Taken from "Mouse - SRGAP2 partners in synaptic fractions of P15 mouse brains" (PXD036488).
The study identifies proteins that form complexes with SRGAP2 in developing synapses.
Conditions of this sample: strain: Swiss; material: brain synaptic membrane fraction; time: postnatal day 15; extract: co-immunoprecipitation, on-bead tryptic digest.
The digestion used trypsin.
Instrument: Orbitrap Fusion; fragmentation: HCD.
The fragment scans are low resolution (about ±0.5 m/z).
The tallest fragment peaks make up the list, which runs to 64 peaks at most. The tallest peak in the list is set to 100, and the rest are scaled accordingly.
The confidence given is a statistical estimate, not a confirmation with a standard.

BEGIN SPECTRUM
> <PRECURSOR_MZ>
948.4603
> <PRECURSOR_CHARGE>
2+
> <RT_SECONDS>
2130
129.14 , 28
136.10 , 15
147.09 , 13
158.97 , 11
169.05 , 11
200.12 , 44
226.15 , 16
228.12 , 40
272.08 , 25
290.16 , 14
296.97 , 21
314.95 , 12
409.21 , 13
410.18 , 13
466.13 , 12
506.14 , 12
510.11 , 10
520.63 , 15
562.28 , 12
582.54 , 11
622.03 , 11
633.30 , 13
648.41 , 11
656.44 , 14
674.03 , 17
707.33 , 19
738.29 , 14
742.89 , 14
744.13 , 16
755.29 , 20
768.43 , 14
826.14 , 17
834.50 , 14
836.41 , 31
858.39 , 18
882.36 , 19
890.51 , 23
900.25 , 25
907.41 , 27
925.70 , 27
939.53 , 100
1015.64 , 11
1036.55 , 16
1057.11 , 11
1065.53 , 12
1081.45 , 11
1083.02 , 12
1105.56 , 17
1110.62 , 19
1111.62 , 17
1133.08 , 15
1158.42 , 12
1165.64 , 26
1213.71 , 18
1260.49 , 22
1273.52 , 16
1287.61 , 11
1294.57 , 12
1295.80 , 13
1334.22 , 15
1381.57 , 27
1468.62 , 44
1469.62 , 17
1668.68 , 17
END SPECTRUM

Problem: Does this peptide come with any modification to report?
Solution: No, there is none to report.

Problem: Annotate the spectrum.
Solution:
ion	m/z
y2	272.08
y3	409.21
y4	466.13
y7	707.33
y8	836.41
y9	907.41
y10	1036.55
y11	1165.64
y12	1294.57
y13	1381.57
y14	1468.62
y16	1668.68
b2	228.12
y6-NH3	633.30
a2	200.12
precursor-H2O++	939.53

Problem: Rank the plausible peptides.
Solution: NISLSSEEEAEGLAGHPR
Match probability: 99%

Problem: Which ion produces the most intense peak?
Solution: The peak at m/z 939.53 is precursor-H2O++: the whole peptide after loss of water.